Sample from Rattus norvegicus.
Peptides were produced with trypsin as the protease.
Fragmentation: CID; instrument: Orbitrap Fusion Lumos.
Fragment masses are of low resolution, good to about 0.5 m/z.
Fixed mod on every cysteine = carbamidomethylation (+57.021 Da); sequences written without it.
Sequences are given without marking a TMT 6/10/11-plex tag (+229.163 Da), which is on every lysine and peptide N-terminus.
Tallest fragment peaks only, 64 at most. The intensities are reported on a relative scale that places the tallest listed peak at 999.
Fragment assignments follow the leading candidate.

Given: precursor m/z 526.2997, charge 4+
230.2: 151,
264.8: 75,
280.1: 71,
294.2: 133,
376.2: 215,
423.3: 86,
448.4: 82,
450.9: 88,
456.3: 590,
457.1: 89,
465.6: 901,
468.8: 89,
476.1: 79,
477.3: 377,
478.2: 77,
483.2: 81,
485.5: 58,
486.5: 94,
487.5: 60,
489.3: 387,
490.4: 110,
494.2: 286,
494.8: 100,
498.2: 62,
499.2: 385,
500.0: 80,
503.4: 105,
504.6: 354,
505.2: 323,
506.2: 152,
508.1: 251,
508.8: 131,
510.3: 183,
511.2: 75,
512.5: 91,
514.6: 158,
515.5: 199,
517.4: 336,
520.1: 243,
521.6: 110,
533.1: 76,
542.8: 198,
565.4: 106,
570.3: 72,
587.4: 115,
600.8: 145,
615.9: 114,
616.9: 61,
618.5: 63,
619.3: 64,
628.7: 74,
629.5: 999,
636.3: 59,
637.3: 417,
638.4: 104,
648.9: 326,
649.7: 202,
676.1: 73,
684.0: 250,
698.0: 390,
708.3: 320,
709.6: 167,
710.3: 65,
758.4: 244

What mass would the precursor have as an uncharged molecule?
Multiplying (m/z − 1.00728) by 4 gives a neutral mass of 2101.170 Da.

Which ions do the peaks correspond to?
294.2: b1++
376.2: y1
423.3: y5++
465.6: b9+++ or b4++
477.3: y2
478.2: y2 isotope
489.3: b10+++
565.4: b6++
587.4: b1 or y9++
600.8: b7++
619.3: y3-H2O
629.5: b8++
637.3: y3
638.4: y3 isotope
698.0: b9++
708.3: y4
758.4: y12++

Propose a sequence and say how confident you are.
KPNMVTAGHACTK, probability 99%

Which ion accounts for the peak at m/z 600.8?
m/z 600.8, ion b7++, the first 7 residues (KPNMVTA), charge 2+.